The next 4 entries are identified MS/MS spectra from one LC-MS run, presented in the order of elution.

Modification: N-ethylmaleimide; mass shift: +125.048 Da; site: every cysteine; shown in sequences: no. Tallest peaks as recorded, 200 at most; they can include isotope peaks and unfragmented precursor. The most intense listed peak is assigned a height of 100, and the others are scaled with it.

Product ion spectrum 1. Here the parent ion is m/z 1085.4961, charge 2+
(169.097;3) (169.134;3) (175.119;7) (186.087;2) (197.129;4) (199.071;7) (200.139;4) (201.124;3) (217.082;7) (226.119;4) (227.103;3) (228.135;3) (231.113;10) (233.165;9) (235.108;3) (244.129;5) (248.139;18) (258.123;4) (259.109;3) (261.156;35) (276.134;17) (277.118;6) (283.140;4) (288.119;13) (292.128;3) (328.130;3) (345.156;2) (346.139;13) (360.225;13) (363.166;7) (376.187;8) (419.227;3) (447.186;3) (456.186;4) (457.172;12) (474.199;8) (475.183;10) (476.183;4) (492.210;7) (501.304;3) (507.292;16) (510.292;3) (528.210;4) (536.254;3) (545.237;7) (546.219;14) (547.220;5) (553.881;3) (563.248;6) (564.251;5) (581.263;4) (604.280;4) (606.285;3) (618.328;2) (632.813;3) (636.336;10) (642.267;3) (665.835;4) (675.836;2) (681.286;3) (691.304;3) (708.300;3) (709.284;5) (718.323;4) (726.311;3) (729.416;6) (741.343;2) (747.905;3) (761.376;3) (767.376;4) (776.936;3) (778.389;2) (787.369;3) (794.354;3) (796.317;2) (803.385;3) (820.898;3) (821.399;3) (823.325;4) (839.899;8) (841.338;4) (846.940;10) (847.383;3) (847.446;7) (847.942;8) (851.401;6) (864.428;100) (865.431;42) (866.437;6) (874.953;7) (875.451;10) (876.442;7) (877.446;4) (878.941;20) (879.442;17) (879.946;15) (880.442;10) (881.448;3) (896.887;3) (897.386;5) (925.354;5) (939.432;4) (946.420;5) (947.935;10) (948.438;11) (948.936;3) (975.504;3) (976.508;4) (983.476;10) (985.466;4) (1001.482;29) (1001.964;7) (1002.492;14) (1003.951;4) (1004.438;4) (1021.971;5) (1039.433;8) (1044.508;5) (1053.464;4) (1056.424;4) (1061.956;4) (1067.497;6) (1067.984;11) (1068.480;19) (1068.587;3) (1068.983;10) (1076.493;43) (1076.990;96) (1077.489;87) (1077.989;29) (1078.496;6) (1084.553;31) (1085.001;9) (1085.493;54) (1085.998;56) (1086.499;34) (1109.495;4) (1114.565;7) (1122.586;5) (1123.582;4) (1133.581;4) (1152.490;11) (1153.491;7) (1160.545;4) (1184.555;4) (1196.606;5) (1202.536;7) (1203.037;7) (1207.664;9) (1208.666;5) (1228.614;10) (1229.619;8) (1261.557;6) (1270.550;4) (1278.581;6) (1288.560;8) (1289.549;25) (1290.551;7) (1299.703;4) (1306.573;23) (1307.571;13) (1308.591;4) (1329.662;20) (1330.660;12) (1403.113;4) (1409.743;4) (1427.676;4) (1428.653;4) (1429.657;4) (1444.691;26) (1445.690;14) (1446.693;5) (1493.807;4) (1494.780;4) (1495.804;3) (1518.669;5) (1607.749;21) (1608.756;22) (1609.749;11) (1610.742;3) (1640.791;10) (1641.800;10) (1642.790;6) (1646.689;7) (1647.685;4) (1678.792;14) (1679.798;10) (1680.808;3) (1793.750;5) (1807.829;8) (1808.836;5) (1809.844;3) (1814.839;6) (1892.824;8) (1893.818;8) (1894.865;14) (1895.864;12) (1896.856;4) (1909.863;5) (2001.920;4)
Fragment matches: {"261.156": "y2", "360.225": "y3", "507.292": "y4", "636.336": "y5", "767.376": "y6", "864.428": "y7", "1001.482": "y8", "1114.565": "y9", "1228.614": "y10", "1329.662": "y11", "1444.691": "y12", "1607.749": "y13", "1678.792": "y14", "839.899": "y14^2", "1807.829": "y15", "1894.865": "y16", "947.935": "y16^2", "276.134": "b2", "363.166": "b3", "492.210": "b4", "563.248": "b5", "726.311": "b6", "841.338": "b7", "1056.424": "b9", "1306.573": "b11", "244.129": "y2-NH3", "618.328": "y5-H2O", "983.476": "y8-H2O", "1427.676": "y12-NH3", "939.432": "y16-NH3^2", "258.123": "b2-H2O", "259.109": "b2-NH3", "345.156": "b3-H2O", "346.139": "b3-NH3", "474.199": "b4-H2O", "475.183": "b4-NH3", "545.237": "b5-H2O", "546.219": "b5-NH3", "708.300": "b6-H2O", "709.284": "b6-NH3", "823.325": "b7-H2O", "925.354": "b8-NH3", "1152.490": "b10-NH3", "1288.560": "b11-H2O", "1289.549": "b11-NH3", "1646.689": "b14-NH3", "1793.750": "b15-NH3", "896.887": "b15-H2O^2", "897.386": "b15-NH3^2", "1892.824": "b16-NH3", "946.420": "b16-H2O^2", "248.139": "a2", "1278.581": "a11", "1076.493": "precursor-H2O^2", "1076.990": "precursor-NH3^2", "1085.493": "precursor^2", "199.071": "internal SE-H2O", "200.139": "internal NL-CO", "217.082": "internal SE", "228.135": "internal NL", "235.108": "internal FS", "277.118": "internal EF", "288.119": "internal SEA", "376.187": "internal EFV", "604.280": "internal PMEFV", "718.323": "internal PMEFVN", "476.183": "b4-NH3 isotope", "547.220": "b5-NH3 isotope", "564.251": "b5 isotope", "865.431": "y7 isotope", "866.437": "y7 2nd isotope", "948.438": "y16^2 isotope", "948.936": "y16^2 2nd isotope", "1002.492": "y8 isotope", "1077.489": "precursor-NH3^2 isotope", "1077.989": "precursor-NH3^2 2nd isotope", "1078.496": "precursor-NH3^2 3rd isotope", "1085.998": "precursor^2 isotope", "1086.499": "precursor^2 2nd isotope", "1153.491": "b10-NH3 isotope", "1229.619": "y10 isotope", "1290.551": "b11-NH3 isotope", "1307.571": "b11 isotope", "1330.660": "y11 isotope", "1445.690": "y12 isotope", "1446.693": "y12 2nd isotope", "1608.756": "y13 isotope", "1609.749": "y13 2nd isotope", "1610.742": "y13 3rd isotope", "1647.685": "b14-NH3 isotope", "1679.798": "y14 isotope", "1680.808": "y14 2nd isotope", "1808.836": "y15 isotope", "1809.844": "y15 2nd isotope", "1893.818": "b16-NH3 isotope", "1895.864": "y16 isotope", "1896.856": "y16 2nd isotope"}
ID: QFSEAYDTNLHPMEFVNK (near certain, 99%)

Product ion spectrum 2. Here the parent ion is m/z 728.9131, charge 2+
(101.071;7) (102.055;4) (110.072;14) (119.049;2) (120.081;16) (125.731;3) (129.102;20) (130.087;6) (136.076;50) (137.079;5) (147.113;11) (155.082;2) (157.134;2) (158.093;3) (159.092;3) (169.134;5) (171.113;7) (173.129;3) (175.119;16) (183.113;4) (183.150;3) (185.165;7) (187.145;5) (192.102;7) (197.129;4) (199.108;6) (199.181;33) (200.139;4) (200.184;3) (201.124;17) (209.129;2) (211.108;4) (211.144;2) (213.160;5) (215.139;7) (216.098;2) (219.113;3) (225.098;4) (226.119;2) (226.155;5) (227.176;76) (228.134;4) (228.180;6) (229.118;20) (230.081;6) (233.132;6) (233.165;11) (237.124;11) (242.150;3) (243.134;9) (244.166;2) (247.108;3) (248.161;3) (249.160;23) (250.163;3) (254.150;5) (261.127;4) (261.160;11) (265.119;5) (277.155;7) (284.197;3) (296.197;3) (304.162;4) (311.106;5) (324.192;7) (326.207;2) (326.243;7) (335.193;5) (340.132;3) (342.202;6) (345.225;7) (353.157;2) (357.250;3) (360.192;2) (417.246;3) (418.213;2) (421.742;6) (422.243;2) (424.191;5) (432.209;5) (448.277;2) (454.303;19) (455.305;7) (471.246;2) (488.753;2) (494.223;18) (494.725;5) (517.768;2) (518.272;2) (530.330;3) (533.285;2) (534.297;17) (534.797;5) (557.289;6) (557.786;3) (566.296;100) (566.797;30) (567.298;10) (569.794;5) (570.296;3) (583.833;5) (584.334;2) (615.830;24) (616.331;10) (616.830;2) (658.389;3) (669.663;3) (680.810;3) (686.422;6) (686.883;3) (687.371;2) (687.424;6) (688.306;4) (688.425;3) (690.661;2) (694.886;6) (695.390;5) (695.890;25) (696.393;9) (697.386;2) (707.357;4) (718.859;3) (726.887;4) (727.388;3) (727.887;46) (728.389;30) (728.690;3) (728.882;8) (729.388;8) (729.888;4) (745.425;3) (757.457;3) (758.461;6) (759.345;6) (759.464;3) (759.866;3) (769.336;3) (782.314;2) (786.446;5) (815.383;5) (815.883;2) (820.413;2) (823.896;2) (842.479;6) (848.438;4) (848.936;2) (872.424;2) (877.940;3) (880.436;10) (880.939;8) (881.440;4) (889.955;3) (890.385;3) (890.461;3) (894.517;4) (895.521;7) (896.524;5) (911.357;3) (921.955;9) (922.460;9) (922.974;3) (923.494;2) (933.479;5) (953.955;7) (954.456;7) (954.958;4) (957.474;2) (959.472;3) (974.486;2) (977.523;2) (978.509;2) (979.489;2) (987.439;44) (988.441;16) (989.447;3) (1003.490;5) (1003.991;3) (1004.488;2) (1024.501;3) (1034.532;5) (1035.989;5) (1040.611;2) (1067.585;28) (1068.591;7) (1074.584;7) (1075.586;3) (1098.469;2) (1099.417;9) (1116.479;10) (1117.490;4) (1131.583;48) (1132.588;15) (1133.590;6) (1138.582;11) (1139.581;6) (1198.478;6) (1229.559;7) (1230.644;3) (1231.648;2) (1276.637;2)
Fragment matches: {"175.119": "y1", "304.162": "y2", "417.246": "y3", "530.330": "y4", "658.389": "y5", "786.446": "y6", "933.479": "y7", "1034.532": "y8", "517.768": "y8^2", "1131.583": "y9", "566.296": "y9^2", "1230.644": "y10", "615.830": "y10^2", "227.176": "b2", "326.243": "b3", "158.093": "y1-NH3", "1067.585": "y9-CH4SO", "534.297": "y9-CH4SO^2", "557.289": "y9-H2O^2", "583.833": "y10-CH4SO^2", "199.181": "a2", "101.071": "imm. Q", "102.055": "imm. E", "200.184": "a2 isotope", "228.180": "b2 isotope", "518.272": "y8^2 isotope", "534.797": "y9-CH4SO^2 isotope", "557.786": "y9-H2O^2 isotope", "566.797": "y9^2 isotope", "567.298": "y9^2 2nd isotope", "584.334": "y10-CH4SO^2 isotope", "616.331": "y10^2 isotope", "616.830": "y10^2 2nd isotope", "1068.591": "y9-CH4SO isotope", "1132.588": "y9 isotope", "1133.590": "y9 2nd isotope", "1231.648": "y10 isotope"}
ID: LLVPTM(ox)QQLLER (near certain, 99%)

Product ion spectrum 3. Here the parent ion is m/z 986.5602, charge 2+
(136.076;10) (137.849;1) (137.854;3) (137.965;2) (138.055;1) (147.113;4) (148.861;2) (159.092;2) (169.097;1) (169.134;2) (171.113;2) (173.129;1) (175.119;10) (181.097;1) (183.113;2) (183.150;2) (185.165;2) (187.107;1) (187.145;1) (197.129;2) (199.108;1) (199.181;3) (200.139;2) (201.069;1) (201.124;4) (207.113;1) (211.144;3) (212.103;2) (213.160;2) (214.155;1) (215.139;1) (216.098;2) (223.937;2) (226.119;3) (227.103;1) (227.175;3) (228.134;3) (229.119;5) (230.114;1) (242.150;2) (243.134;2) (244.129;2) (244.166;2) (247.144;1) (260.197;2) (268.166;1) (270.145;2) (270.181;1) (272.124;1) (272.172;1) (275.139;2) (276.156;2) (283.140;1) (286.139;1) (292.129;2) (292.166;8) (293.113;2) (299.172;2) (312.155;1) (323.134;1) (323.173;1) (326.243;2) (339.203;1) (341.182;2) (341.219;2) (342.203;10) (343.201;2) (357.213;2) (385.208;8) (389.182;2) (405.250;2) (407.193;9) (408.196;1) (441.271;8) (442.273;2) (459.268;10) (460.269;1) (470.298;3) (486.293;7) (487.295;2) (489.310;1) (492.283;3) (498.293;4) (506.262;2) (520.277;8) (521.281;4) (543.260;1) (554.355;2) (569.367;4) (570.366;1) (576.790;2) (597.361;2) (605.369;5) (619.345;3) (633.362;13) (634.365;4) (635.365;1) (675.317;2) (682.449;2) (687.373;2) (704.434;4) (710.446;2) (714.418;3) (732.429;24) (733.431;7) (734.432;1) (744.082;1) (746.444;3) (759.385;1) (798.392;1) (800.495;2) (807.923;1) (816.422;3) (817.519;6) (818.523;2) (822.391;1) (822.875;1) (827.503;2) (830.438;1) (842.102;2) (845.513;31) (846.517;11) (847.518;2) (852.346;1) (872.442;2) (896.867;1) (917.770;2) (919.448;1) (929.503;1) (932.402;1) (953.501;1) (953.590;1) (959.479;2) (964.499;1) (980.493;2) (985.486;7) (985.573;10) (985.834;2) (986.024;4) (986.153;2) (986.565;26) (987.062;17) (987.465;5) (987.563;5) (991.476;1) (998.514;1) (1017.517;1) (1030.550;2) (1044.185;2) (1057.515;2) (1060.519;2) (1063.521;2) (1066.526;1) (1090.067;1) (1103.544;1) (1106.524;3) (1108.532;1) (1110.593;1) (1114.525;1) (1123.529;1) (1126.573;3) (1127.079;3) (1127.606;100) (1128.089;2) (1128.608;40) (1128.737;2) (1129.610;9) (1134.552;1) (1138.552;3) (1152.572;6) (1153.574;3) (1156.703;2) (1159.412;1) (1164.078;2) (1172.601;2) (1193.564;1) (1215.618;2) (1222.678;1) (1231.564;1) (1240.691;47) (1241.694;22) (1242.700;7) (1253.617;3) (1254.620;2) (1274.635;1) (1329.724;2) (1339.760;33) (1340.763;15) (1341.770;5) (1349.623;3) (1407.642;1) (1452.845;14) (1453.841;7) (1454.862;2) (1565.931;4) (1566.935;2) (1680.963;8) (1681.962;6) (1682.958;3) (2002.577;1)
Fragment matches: {"175.119": "y1", "459.268": "y4", "687.373": "y6", "816.422": "y7", "929.503": "y8", "1030.550": "y9", "1127.606": "y10", "1240.691": "y11", "1339.760": "y12", "1452.845": "y13", "1565.931": "y14", "1680.963": "y15", "292.166": "b2", "407.193": "b3", "520.277": "b4", "633.362": "b5", "732.429": "b6", "845.513": "b7", "1156.703": "b10", "1222.678": "y11-H2O", "275.139": "b2-NH3", "389.182": "b3-H2O", "714.418": "b6-H2O", "827.503": "b7-H2O", "492.283": "a4", "605.369": "a5", "704.434": "a6", "817.519": "a7", "986.565": "precursor^2", "171.113": "internal GL", "181.097": "internal PT-H2O", "183.150": "internal LP-CO", "185.165": "internal LV-CO", "187.145": "internal TL-CO", "197.129": "internal TL-H2O", "199.108": "internal PT", "199.181": "internal LL-CO", "201.124": "internal DL-CO", "211.144": "internal LP", "213.160": "internal LV", "215.139": "internal TL", "227.175": "internal LL", "229.119": "internal DL", "243.134": "internal LE", "244.129": "internal KD", "326.243": "internal LLV", "342.203": "internal DLL", "357.213": "internal KDL", "441.271": "internal DLLV", "470.298": "internal KDLL", "136.076": "imm. Y", "408.196": "b3 isotope", "442.273": "internal DLLV isotope", "460.269": "y4 isotope", "521.281": "b4 isotope", "634.365": "b5 isotope", "635.365": "b5 2nd isotope", "733.431": "b6 isotope", "734.432": "b6 2nd isotope", "818.523": "a7 isotope", "846.517": "b7 isotope", "847.518": "b7 2nd isotope", "987.062": "precursor^2 isotope", "987.563": "precursor^2 2nd isotope", "1128.608": "y10 isotope", "1129.610": "y10 2nd isotope", "1241.694": "y11 isotope", "1242.700": "y11 2nd isotope", "1340.763": "y12 isotope", "1341.770": "y12 2nd isotope", "1453.841": "y13 isotope", "1566.935": "y14 isotope", "1681.962": "y15 isotope", "1682.958": "y15 2nd isotope"}
ID: YKDLLVLPTLELDNGLR (near certain, 99%)

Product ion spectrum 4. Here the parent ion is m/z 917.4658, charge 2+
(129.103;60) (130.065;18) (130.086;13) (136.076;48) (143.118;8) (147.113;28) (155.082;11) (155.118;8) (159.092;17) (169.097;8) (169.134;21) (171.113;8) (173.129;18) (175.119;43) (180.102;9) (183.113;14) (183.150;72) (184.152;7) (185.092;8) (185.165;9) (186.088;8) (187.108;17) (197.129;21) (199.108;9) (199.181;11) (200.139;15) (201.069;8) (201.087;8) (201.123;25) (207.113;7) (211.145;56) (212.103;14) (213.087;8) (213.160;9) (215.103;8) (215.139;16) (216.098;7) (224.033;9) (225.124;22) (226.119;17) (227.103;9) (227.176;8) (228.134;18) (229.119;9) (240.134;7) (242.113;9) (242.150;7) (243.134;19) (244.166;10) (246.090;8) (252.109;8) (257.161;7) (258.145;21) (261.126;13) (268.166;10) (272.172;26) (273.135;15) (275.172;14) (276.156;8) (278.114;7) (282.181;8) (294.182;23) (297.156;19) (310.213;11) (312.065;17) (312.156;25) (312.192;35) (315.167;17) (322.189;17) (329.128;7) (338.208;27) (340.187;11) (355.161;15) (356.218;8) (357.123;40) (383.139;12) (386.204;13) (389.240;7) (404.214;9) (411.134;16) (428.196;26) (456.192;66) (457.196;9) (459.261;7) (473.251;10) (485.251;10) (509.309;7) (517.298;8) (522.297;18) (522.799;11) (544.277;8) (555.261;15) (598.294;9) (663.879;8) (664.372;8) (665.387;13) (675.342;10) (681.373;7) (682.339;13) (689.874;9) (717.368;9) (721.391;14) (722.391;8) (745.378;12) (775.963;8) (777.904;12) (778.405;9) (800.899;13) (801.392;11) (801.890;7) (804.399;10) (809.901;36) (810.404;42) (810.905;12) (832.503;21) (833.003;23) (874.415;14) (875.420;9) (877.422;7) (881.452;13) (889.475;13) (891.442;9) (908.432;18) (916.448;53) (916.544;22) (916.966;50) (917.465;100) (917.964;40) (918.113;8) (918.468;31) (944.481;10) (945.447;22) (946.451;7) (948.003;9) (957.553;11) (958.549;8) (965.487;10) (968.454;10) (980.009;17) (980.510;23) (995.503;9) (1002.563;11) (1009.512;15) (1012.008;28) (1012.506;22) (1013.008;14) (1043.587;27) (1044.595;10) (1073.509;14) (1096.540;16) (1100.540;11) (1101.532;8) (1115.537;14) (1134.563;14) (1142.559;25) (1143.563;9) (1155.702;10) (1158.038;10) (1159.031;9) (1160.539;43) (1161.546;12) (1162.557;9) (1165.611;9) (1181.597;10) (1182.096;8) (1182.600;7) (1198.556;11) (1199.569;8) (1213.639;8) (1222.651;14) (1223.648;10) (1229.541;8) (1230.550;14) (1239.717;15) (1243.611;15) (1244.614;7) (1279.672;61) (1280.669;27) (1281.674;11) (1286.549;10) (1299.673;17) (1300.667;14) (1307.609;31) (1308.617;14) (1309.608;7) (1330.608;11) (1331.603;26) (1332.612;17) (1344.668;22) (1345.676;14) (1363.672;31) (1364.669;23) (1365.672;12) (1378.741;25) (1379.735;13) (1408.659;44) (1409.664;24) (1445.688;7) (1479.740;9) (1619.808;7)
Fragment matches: {"147.113": "y1", "276.156": "y2", "389.240": "y3", "665.387": "y5", "889.475": "y7", "1002.563": "y8", "1222.651": "y10", "1279.672": "y11", "1378.741": "y12", "689.874": "y12^2", "357.123": "b2", "456.192": "b3", "555.261": "b4", "945.447": "b8", "1445.688": "b12", "129.103": "y1-H2O", "130.086": "y1-NH3", "258.145": "y2-H2O", "201.069": "a1", "329.128": "a2", "428.196": "a3", "917.465": "precursor^2", "136.076": "imm. Y", "457.196": "b3 isotope", "917.964": "precursor^2 isotope", "918.468": "precursor^2 2nd isotope", "946.451": "b8 isotope", "1223.648": "y10 isotope", "1280.669": "y11 isotope", "1281.674": "y11 2nd isotope", "1379.735": "y12 isotope"}
ID: CQVVGGYISHYLLEK (near certain, 99%)

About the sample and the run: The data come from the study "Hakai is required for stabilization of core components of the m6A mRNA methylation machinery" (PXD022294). Taxon: Drosophila melanogaster. Sample details: strain: S2R+; material: cells; genotype: control knockdown (lacZ dsRNA). Enzymatic digestion was performed using trypsin. The mass spectrometer used was Q Exactive Plus, with HCD as the fragmentation method.